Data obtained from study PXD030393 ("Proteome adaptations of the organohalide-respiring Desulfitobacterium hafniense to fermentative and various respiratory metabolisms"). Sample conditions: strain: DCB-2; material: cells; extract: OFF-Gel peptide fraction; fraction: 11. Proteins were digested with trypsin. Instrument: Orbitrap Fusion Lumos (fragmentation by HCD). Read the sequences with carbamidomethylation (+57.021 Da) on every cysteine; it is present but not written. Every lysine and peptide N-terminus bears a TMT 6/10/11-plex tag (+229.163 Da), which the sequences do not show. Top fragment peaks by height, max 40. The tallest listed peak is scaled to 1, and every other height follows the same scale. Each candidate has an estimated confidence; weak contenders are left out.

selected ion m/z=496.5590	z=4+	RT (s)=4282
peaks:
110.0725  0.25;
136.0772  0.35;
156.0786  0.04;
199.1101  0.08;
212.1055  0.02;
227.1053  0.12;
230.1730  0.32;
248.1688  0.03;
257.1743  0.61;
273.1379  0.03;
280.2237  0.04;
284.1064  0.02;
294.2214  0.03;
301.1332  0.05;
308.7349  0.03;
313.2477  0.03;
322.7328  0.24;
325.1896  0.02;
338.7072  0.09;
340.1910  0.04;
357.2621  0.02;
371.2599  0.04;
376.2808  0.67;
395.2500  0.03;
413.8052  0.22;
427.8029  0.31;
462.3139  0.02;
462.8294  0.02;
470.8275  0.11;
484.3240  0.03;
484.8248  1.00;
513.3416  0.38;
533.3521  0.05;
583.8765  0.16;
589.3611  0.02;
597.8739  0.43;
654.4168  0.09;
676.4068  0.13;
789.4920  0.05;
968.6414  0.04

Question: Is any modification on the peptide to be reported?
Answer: None to report.

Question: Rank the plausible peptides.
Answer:
#1 KGPINPELYHK | 99%

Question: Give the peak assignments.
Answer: 110.07 imm. H, 136.08 imm. Y, 199.11 internal-PE-CO, 212.11 internal-NP, 227.11 internal-PE, 230.17 whole tag, 257.17 y2++, 273.14 internal-YH-CO, 294.22 b1++, 301.13 internal-YH, 322.73 b2++, 325.19 internal-PIN, 338.71 y3++, 340.19 internal-PEL, 371.26 b3++, 376.28 y1, 395.25 y4++, 427.80 b4++, 484.82 b5++, 513.34 y2, 533.35 b6++, 589.36 b7-NH3++, 597.87 b7++, 654.42 b8++, 676.41 y3, 789.49 y4, 968.64 b5

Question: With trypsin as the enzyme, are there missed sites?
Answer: 1 skipped, after K1.